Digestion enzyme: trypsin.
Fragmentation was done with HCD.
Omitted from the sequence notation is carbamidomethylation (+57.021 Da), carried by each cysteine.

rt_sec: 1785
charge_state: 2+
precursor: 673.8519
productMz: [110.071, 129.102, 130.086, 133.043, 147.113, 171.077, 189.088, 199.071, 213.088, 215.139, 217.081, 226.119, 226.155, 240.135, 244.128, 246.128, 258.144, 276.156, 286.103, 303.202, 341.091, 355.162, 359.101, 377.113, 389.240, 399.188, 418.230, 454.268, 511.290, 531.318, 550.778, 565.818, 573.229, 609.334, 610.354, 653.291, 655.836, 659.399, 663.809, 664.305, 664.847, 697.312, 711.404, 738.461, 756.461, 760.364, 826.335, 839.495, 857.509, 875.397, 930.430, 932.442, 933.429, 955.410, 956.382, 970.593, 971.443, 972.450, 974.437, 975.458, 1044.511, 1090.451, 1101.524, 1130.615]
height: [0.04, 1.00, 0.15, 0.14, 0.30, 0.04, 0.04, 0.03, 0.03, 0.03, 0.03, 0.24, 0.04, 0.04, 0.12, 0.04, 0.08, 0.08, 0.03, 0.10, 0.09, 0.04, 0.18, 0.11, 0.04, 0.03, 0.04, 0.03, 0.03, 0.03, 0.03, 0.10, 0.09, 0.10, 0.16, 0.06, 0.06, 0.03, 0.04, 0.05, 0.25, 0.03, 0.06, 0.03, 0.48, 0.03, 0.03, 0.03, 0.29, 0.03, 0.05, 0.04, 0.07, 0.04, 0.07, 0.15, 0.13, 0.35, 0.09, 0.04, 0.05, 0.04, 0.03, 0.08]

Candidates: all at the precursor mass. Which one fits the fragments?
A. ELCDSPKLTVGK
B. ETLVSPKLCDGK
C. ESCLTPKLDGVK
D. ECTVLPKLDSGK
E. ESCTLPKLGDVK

C

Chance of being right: 99%
Annotated peaks: 147.113 is y1 | 303.202 is y3 | 418.230 is y4 | 531.318 is y5 | 659.399 is y6 | 756.461 is y7 | 857.509 is y8 | 970.593 is y9 | 1130.615 is y10 | 565.818 is y10²⁺ | 609.334 is y11²⁺ | 217.081 is b2 | 377.113 is b3 | 1044.511 is b9 | 1101.524 is b10 | 129.102 is y1-H2O | 130.086 is y1-NH3 | 738.461 is y7-H2O | 839.495 is y8-H2O | 199.071 is b2-H2O | 359.101 is b3-H2O | 573.229 is b5-H2O | 189.088 is a2 | 664.847 is p-H2O²⁺ | 215.139 is internal LT | 226.155 is internal PK | 454.268 is internal PKLD | 511.290 is internal PKLDG | 610.354 is internal PKLDGV | 133.043 is imm. C(cam)